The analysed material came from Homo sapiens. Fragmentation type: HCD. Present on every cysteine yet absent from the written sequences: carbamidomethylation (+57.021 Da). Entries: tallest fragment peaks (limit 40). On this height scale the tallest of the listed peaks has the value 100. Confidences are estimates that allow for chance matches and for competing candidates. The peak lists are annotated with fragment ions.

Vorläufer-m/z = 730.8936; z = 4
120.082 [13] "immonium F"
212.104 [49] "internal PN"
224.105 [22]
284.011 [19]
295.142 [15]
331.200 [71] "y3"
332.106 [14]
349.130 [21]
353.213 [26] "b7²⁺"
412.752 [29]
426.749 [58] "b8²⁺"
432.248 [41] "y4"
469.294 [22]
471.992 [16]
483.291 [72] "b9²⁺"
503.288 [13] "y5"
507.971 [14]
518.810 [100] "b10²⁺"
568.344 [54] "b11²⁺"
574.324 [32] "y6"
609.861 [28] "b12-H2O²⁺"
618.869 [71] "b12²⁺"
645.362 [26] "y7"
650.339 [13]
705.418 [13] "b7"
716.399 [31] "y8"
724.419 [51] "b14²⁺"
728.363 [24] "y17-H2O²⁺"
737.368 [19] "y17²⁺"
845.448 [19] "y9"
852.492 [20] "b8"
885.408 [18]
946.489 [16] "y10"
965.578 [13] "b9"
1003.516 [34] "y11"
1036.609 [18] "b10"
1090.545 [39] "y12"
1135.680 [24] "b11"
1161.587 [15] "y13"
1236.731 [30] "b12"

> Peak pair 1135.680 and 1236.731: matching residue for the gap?
The gap is 101.051, which matches threonine (T), residue mass 101.048.

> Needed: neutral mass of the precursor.
A neutral mass of 2919.545 Da follows from (m/z − 1.00728) × 4.

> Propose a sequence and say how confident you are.
ARVHLGAFLAVTPNPGSAASGTEAAAATPSK
Confidence: secure
Other possibilities: -

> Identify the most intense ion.
The signal at m/z 518.810 corresponds to b10²⁺, namely the first 10 residues (ARVHLGAFLA), charge 2+.

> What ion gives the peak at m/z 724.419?
The ion observed at m/z 724.419 is b14²⁺. It represents the first 14 residues (ARVHLGAFLAVTPN), charge 2+.